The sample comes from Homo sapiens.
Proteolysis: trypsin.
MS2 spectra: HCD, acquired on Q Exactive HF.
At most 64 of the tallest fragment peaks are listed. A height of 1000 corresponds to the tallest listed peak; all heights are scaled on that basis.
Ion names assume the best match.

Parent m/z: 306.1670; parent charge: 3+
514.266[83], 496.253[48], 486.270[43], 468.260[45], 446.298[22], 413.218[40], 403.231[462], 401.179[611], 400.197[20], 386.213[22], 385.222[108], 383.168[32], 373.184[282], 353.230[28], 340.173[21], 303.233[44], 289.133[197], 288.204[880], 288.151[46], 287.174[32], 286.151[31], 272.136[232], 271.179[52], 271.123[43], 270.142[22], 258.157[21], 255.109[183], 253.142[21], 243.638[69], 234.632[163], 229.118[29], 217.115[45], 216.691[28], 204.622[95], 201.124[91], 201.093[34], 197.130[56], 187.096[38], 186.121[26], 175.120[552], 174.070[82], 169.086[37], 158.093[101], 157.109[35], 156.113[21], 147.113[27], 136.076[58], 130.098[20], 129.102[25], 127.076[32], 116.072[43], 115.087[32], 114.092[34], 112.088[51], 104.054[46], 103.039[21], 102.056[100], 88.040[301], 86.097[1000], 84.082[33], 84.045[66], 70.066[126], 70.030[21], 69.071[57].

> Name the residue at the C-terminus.
That is arginine (R).

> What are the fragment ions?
{"175.120": "y1", "288.204": "y2", "403.231": "y3", "272.136": "b2", "401.179": "b3", "201.093": "b3^2", "514.266": "b4", "157.109": "y1-H2O", "158.093": "y1-NH3", "271.179": "y2-NH3", "385.222": "y3-H2O", "255.109": "b2-NH3", "383.168": "b3-H2O", "496.253": "b4-H2O", "88.040": "a1", "373.184": "a3", "486.270": "a4", "201.124": "int LD-CO", "229.118": "int LD", "258.157": "int RE-CO", "286.151": "int RE", "84.045": "immonium E-H2O", "86.097": "immonium L/I", "102.056": "immonium E", "112.088": "immonium R-NH3"}

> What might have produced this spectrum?
#1 DRELDLR (firm, 99%)

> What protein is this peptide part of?
U2 small nuclear ribonucleoprotein A' (SNRPA1, P09661), residues 21 to 27.

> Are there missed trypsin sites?
Cleavage did not occur after R2; the total is 1.

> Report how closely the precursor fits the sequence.
Using the theoretical m/z of 306.1664, one obtains an error of +1.9 ppm.

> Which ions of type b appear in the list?
b2, b3 and b4.